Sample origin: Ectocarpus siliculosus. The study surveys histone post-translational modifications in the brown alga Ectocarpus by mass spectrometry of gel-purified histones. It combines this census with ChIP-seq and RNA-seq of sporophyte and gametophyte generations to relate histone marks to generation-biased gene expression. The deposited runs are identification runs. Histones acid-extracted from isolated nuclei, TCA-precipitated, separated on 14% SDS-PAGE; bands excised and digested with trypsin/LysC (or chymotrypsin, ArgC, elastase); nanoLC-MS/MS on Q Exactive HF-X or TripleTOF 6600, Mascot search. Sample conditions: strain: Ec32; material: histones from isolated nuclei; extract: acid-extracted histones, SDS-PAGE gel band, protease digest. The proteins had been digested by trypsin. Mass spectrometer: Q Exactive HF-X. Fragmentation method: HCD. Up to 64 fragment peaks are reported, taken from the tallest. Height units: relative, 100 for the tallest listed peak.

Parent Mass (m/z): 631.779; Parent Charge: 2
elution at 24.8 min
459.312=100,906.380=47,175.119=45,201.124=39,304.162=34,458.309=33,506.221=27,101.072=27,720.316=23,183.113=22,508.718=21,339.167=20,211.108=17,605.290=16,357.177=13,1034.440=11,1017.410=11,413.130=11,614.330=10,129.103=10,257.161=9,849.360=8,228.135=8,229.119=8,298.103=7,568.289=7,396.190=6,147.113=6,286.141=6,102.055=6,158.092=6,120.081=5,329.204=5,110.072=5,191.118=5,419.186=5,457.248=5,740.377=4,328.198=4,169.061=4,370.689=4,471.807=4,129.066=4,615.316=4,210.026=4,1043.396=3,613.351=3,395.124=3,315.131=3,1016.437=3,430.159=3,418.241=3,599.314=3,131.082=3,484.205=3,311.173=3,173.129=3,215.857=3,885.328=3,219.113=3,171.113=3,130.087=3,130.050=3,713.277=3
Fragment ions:
906.380  y8+
175.119  y1+
201.124  a2+
304.162  y2+
506.221  y4+
101.072  immonium Q
720.316  y6+
508.718  y9-H2O++
339.167  b3-H2O+
211.108  b2-H2O+
605.290  y5+
357.177  b3+
1034.440  y9+
1017.410  y9-NH3+
849.360  y7+
228.135  int(VQ)
229.119  b2+
396.190  b4-H2O+
102.055  a1+
158.092  y1-NH3+
419.186  y3+
315.131  int(QGE)
1016.437  y9-H2O+
430.159  int(QGED)
Peptide matches: {"EVQGEDVSDER": "high"}
Mods: none
Intensity explained: 56%
Bonds covered: 9 of 10
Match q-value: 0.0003
Protein: Phosphoinositide phospholipase C (Esi_0000_0131, D8LB03)
Position in protein: 265-275
Observed mass: 1261.543 Da